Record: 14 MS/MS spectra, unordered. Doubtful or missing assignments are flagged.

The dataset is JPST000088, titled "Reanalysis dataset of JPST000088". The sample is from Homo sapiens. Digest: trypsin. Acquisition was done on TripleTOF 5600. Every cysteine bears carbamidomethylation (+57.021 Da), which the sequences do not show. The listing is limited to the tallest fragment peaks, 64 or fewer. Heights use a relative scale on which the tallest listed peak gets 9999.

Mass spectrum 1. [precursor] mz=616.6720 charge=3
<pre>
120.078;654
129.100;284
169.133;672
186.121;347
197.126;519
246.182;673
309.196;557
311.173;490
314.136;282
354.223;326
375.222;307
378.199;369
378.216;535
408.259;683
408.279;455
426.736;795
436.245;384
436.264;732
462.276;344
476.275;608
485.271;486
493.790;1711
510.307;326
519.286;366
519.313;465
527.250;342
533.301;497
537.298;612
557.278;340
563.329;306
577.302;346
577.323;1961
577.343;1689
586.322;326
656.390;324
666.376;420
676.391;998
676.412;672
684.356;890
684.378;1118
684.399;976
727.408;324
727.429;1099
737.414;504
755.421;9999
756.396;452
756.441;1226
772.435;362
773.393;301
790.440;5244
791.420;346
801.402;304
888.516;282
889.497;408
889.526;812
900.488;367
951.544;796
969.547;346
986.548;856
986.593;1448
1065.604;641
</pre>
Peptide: no reliable match

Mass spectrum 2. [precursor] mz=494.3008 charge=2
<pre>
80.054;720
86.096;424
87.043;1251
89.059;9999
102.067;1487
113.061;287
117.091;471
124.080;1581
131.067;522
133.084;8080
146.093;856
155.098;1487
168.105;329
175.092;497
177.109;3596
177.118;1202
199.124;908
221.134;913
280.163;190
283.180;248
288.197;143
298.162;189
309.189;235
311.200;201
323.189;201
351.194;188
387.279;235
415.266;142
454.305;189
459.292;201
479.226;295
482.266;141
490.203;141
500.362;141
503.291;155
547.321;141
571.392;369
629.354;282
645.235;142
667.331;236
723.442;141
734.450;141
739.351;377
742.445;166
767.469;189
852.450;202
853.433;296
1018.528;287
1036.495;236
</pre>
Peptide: GHHRLVLR
Estimated confidence: tentative
Peak assignments:
ion	m/z
y2	288.197
y3	387.279
y4	500.362
immonium L/I	86.096

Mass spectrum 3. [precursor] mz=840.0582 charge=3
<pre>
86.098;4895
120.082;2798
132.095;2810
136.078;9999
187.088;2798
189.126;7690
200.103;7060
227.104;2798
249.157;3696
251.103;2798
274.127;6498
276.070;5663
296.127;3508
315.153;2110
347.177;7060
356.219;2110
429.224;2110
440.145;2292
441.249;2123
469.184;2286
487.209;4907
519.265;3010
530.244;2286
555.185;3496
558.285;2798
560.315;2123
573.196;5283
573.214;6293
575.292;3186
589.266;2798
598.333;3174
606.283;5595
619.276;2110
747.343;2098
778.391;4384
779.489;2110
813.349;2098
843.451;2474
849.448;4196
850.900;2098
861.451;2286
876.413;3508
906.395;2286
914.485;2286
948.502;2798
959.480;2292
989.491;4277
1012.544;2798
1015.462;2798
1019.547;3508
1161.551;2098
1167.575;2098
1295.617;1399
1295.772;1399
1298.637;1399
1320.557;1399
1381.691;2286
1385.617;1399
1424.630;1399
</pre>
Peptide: no reliable match

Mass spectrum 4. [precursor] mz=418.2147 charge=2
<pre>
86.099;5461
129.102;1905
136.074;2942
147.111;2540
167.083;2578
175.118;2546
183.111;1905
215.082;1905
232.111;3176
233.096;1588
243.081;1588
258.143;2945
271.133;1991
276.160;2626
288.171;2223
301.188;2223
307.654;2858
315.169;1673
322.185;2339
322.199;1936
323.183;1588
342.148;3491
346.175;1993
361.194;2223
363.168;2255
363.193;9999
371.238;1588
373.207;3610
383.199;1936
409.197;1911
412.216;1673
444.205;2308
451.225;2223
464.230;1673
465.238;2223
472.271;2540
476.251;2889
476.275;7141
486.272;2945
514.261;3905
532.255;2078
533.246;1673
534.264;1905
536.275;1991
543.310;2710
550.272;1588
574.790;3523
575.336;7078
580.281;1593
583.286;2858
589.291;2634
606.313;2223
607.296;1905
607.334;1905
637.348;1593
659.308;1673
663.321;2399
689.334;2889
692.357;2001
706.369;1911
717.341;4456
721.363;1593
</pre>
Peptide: EMVLSEK
Estimated confidence: fairly confident
Elemental formula: C35H62N8O13S | Calculated mass: 834.4157 Da | Matched intensity: 31%
Peak assignments:
ion	m/z
y1	147.111
y2	276.160
y3	363.193
y4	476.275
y5	575.336
y5^2+	288.171
y6	706.369
y1-H2O	129.102
y2-H2O	258.143
b2-H2O	243.081
b3-H2O	342.148
a2	233.096
immonium L/I	86.099

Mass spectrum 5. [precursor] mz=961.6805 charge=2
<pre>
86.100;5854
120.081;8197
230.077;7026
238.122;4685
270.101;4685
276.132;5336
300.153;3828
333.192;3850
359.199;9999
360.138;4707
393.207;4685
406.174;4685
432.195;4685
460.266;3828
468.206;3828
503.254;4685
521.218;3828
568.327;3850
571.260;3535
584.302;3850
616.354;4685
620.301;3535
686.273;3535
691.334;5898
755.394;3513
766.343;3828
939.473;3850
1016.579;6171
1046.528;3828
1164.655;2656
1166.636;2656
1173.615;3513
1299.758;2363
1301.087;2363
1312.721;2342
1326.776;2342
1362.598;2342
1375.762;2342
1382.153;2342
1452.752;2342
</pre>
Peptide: unassigned

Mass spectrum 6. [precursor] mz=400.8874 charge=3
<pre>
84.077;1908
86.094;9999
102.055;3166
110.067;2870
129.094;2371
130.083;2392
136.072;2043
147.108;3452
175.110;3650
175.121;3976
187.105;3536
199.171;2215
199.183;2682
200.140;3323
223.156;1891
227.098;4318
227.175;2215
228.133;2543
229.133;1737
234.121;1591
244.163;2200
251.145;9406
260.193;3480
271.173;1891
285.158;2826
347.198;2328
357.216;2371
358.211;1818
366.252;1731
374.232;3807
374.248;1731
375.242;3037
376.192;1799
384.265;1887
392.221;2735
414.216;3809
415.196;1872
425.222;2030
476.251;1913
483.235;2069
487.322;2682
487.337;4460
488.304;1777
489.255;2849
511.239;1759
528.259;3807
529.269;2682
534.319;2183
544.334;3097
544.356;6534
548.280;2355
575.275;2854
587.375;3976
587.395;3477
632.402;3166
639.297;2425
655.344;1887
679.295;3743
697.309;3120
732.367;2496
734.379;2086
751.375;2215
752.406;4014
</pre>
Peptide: LHYNEGLNIK
Estimated confidence: leaning
Peak assignments:
ion	m/z
y2	260.193
y4	487.322
y4^2+	244.163
y5	544.356
b2	251.145
b3	414.216
b4	528.259
y3-NH3	357.216
b4-NH3	511.239
b5-H2O	639.297
a2	223.156
immonium L/I	86.094
immonium E	102.055

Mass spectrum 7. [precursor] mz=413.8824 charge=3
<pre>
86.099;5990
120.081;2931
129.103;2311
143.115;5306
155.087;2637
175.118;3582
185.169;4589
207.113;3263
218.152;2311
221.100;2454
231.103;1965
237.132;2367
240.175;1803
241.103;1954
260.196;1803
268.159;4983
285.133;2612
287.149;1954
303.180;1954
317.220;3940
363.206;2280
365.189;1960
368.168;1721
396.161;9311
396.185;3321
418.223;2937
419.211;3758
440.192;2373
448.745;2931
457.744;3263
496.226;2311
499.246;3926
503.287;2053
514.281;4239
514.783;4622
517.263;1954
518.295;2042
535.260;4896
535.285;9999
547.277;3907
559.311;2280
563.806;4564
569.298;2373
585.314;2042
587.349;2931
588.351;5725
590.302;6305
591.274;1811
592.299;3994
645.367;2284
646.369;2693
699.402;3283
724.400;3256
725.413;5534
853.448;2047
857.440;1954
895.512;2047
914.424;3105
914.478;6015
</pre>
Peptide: no reliable match

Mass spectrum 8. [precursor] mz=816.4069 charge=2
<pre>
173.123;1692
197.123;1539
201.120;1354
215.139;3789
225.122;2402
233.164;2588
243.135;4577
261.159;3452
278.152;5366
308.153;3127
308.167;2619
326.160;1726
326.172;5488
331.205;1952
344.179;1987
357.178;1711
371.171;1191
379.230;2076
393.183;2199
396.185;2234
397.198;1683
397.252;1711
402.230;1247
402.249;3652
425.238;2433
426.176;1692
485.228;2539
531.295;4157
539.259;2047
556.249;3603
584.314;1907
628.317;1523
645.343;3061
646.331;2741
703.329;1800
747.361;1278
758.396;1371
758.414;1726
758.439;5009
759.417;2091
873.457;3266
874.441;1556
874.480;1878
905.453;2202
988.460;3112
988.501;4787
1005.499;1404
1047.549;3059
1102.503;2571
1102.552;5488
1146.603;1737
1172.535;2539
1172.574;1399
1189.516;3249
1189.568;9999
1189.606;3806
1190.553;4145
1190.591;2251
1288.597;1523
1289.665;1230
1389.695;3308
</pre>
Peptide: no peptide assigned

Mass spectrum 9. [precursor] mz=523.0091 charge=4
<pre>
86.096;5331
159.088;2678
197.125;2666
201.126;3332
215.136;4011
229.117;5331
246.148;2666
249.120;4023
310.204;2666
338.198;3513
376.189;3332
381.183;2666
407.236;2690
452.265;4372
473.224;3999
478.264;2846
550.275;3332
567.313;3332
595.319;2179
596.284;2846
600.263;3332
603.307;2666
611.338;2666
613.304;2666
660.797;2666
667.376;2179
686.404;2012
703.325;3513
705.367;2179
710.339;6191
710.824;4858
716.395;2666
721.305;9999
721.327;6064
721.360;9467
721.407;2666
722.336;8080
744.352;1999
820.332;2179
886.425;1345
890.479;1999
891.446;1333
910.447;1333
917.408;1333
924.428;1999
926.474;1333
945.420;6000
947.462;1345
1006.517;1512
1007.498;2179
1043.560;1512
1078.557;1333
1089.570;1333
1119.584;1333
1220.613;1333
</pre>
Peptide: not identified

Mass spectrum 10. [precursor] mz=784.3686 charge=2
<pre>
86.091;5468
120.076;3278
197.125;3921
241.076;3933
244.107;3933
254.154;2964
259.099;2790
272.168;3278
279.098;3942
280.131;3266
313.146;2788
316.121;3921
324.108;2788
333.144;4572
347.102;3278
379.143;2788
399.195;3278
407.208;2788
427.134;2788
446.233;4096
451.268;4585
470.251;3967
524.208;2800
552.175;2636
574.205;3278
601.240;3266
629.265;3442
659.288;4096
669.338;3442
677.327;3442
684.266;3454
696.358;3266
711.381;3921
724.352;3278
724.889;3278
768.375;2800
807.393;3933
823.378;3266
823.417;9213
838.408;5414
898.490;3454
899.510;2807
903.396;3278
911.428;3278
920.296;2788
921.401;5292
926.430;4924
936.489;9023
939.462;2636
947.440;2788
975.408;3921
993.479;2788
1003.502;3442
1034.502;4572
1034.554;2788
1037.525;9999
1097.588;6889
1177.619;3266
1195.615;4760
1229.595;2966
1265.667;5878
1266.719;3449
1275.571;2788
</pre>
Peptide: no reliable match

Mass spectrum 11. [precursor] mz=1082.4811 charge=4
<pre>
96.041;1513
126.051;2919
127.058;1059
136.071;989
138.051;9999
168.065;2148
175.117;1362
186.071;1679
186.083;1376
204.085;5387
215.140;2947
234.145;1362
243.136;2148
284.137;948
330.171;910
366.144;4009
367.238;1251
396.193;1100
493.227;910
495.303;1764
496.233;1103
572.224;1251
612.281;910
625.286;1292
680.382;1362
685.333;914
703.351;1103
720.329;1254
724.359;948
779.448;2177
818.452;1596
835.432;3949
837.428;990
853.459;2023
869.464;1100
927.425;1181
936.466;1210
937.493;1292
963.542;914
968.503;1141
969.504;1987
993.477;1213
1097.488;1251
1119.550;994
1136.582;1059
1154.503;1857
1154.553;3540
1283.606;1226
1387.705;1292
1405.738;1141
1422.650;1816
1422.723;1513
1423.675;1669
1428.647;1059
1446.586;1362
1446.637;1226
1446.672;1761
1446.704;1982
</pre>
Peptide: unknown

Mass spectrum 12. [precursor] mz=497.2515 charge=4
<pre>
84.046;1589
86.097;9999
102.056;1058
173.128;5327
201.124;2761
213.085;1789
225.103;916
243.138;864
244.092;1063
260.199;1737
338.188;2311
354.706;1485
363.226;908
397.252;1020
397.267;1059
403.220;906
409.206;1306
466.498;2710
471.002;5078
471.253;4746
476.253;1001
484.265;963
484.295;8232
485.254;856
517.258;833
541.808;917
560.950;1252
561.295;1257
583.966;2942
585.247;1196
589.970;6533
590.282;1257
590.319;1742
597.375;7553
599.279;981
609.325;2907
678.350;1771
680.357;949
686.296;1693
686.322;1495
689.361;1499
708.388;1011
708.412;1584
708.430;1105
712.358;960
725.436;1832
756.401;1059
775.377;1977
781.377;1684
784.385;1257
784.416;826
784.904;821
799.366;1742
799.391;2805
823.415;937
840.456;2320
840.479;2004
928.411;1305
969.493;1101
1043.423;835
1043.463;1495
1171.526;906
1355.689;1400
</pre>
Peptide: no peptide assigned

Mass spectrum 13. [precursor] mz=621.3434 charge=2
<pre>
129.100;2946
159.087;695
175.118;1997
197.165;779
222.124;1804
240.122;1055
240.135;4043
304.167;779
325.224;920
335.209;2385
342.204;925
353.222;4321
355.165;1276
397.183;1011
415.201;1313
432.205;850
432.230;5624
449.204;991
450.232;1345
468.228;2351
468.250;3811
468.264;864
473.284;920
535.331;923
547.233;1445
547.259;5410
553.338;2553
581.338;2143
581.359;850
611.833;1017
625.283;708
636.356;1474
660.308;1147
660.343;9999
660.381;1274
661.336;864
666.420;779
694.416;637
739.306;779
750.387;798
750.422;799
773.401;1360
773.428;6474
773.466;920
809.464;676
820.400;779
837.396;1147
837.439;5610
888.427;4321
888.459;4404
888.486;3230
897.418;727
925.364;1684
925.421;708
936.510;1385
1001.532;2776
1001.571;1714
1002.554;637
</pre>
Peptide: unidentified

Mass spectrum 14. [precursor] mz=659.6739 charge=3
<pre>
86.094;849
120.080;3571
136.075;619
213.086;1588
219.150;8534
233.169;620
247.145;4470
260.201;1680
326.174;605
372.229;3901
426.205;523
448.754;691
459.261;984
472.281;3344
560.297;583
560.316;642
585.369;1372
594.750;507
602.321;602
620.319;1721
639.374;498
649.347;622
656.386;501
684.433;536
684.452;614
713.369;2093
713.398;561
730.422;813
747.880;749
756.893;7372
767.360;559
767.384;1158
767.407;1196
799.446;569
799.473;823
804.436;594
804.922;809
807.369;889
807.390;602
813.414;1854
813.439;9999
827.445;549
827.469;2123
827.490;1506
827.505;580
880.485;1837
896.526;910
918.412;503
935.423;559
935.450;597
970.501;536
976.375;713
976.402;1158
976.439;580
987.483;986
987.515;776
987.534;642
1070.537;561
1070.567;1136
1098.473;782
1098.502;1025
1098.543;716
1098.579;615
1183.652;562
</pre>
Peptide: unassigned